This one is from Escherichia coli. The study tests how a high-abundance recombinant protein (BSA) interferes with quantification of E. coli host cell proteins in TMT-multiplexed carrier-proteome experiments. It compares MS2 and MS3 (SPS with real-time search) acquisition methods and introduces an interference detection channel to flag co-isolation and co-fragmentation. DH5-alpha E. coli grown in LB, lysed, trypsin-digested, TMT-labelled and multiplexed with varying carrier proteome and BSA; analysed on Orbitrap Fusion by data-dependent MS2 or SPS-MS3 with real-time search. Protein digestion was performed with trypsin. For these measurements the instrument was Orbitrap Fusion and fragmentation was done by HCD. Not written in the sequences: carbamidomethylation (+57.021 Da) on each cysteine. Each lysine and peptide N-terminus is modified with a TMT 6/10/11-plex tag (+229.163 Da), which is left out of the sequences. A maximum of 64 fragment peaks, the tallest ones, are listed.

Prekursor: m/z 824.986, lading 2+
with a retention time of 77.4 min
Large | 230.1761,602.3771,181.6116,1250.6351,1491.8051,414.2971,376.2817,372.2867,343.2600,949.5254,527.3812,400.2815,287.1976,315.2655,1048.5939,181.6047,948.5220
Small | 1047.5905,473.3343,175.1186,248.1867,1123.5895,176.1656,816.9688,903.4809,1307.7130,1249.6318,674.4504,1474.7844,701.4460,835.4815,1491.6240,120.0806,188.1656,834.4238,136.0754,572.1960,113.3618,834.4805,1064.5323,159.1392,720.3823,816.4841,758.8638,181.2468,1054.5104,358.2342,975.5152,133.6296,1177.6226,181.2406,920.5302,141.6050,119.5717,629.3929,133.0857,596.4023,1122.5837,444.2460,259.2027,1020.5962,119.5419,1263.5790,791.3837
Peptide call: IALFCNVPEK
Probability: 0.99
Matched intensity: 33%; Cleavages seen: 8 of 9; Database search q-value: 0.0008; Protein match: CTP synthase (pyrG, P0A7E7); Position in protein: 224-233; Protein's organism: Escherichia coli; Neutral mass: 1647.957 Da
Fragment assignments:
m/z 120.0806: F immonium
m/z 315.2655: a1
m/z 343.2600: b1
m/z 376.2817: y1
m/z 414.2971: b2
m/z 527.3812: b3
m/z 602.3771: y3
m/z 674.4504: b4
m/z 701.4460: y4
m/z 816.4841: precursor-NH3++
m/z 834.4805: b5
m/z 920.5302: a6
m/z 948.5220: b6
m/z 975.5152: y6
m/z 1047.5905: b7
m/z 1048.5939: b7 13C
m/z 1122.5837: y7